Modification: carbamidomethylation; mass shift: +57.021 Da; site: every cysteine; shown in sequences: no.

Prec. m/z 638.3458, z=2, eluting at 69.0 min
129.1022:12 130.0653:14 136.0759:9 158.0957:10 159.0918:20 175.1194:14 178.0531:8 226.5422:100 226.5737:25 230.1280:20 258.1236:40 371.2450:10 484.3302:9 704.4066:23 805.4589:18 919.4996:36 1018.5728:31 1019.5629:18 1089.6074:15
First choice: WAVNTGYLPVR (99%)
PTMs: none; Formula: C60H90N16O15; Calculated mass: 1274.6772 Da; Neutral mass: 1274.677 Da; Peptide ends: one end was not made by the enzyme; Stretches of unproven order: G6-Y7, P9-V10
Annotated peaks:
136.0759  imm(Y)
159.0918  imm(W)
175.1194  y1+
230.1280  a2+
258.1236  b2+
371.2450  y3+
484.3302  y4+
704.4066  y6+
805.4589  y7+
919.4996  y8+
1018.5728  y9+
1089.6074  y10+

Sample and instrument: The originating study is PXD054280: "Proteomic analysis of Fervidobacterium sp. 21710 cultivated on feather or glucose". The study asks which enzymes the thermophilic anaerobic bacterium Fervidobacterium sp. 21710 uses to degrade chicken feather keratin. Cells were grown with feather or glucose as sole carbon source, and both the cellular proteome and the exoproteome were analysed by label-free shotgun proteomics and compared between feather and glucose cultures. Sample details: organism: Fervidobacterium sp; strain: DSM 21710; genome: CP126500. Proteins were subjected to digestion with trypsin. Instrument = Orbitrap Exploris 480.